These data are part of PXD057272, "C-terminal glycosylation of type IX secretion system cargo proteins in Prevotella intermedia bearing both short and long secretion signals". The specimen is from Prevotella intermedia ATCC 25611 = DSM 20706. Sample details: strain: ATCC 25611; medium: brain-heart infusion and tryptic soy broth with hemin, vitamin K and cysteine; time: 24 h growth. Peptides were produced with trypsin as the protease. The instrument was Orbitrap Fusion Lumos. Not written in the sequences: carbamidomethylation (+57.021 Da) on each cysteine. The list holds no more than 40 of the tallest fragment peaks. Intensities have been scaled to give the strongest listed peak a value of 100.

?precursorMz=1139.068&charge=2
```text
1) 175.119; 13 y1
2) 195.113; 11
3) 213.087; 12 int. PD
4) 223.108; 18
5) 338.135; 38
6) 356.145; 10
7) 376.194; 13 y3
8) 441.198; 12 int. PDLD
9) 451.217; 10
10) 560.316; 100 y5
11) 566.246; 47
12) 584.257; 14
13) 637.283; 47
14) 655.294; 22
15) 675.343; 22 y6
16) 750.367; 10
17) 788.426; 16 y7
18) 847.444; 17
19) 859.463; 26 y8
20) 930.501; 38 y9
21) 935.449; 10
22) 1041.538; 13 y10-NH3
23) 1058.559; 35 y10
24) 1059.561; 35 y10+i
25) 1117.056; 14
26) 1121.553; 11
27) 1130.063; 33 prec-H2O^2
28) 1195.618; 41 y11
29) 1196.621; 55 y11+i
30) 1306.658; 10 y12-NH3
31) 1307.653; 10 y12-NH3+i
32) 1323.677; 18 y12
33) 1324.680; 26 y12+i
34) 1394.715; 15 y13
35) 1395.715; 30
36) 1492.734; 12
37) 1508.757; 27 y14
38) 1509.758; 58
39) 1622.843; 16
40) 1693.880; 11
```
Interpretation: (carb)-TPDLDAINAQHQAALDALNSR (confidence 0.45)
Measured neutral mass: 2276.121 Da